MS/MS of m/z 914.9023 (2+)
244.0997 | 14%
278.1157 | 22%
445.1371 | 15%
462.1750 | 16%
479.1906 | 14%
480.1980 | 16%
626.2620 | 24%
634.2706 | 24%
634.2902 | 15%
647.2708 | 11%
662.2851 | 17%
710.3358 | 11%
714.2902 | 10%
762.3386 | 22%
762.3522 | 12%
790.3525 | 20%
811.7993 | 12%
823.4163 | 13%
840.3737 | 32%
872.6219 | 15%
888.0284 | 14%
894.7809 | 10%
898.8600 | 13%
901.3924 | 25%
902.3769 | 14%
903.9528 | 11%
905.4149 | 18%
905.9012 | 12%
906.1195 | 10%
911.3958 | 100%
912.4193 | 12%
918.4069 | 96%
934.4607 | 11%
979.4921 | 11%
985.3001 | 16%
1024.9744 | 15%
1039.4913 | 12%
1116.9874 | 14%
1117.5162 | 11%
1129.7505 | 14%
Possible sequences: {"QQGYGQQGAPTSFSNQM": "90%"}
PTMs: none
Monoisotopic mass: 1827.7846 Da
Precursor error: +3.0 ppm
Explained intensity: 46%
Bonds covered: 6 of 16
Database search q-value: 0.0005
Protein: Synaptophysin (Syp, Q62277)
Residues: 298-314
Taxon: Mus musculus
Residues whose order the peaks leave open: Q1-Q6, G8-A9, P10-S12, S14-N15, Q16-M17
Assignments:
278.1157	y2
479.1906	y4
626.2620	y5
911.3958	y8
662.2851	b6
790.3525	b7
918.4069	b9
901.3924	b9-NH3
634.2902	a6
762.3522	a7
905.9012	parent-H2O++

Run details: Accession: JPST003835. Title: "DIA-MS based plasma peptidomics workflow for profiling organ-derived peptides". This sample is of Mus musculus origin. Sample preparation did not include digestion with a protease. Instrument for these spectra: timsTOF HT.